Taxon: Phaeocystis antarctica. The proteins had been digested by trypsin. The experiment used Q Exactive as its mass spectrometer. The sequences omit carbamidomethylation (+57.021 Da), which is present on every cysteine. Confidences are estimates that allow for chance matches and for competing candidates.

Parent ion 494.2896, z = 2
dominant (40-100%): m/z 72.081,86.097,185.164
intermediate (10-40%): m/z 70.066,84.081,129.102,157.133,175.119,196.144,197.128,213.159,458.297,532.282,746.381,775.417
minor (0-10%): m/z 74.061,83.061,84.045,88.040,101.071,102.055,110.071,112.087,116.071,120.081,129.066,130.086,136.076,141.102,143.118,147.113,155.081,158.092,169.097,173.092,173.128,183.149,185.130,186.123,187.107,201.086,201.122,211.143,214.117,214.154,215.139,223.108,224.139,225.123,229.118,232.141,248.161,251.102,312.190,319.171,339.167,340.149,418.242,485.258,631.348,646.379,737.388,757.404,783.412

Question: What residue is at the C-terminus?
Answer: That is lysine (K).

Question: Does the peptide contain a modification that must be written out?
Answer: None to report.

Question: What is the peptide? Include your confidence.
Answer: LVESTPLTK
Confidence: very high, 99%

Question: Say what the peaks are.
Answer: 147.113 y1 +K; 248.161 y2 +T; 458.297 y4 +PL; 646.379 y6 +ST; 775.417 y7 +E; 213.159 b2 +LV; 129.102 y1-H2O; 130.086 y1-NH3; 757.404 y7-H2O; 185.164 a2; 183.149 internal PL-CO; 197.128 internal LT-H2O; 201.122 internal VE-CO; 211.143 internal PL; 215.139 internal LT; 229.118 internal VE; 312.190 internal TPL; 70.066 P immonium; 72.081 V immonium; 74.061 T immonium; 84.045 E-H2O immonium; 84.081 K-NH3 immonium; 86.097 L/I immonium; 102.055 E immonium